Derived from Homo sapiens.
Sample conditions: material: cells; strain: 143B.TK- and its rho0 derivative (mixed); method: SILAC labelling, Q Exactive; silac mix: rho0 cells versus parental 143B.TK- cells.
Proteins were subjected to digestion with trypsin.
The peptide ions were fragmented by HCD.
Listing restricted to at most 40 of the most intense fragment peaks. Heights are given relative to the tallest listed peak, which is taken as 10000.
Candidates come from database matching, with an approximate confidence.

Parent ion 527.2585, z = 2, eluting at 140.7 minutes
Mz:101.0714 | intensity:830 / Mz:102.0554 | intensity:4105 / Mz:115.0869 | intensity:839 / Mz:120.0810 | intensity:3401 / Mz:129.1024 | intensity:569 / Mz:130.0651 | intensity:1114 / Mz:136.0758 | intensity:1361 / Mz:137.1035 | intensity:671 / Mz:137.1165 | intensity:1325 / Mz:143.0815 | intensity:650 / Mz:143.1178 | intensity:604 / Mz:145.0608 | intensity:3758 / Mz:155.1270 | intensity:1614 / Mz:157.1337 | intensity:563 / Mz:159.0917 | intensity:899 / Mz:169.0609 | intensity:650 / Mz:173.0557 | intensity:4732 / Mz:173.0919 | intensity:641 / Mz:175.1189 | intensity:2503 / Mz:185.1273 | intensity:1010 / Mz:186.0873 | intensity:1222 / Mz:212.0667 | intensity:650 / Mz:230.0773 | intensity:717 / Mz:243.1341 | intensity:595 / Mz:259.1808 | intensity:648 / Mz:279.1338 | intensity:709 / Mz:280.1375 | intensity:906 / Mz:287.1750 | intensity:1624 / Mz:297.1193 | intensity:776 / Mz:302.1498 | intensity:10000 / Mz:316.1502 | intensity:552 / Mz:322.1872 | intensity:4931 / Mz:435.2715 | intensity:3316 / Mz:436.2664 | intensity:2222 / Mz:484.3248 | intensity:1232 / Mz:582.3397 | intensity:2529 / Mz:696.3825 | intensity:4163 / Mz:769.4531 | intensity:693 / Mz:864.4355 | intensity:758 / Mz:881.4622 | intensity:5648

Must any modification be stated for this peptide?
Yes, report carbamylation on the N-terminus.

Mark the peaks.
175.1189 y1 | 322.1872 y2 | 435.2715 y3 | 582.3397 y4 | 696.3825 y5 | 881.4622 y7 | 173.0557 b1 | 230.0773 b2 | 864.4355 y7-NH3 | 212.0667 b2-H2O | 145.0608 a1 | 186.0873 internal GQ | 101.0714 imm. Q | 102.0554 imm. E | 120.0810 imm. F

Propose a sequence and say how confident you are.
(+43.01)-EGQNFIFR (0.99)

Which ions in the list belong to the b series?
b1 and b2.

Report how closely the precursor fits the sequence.
Error -1.4 ppm vs. calculated m/z 527.2592.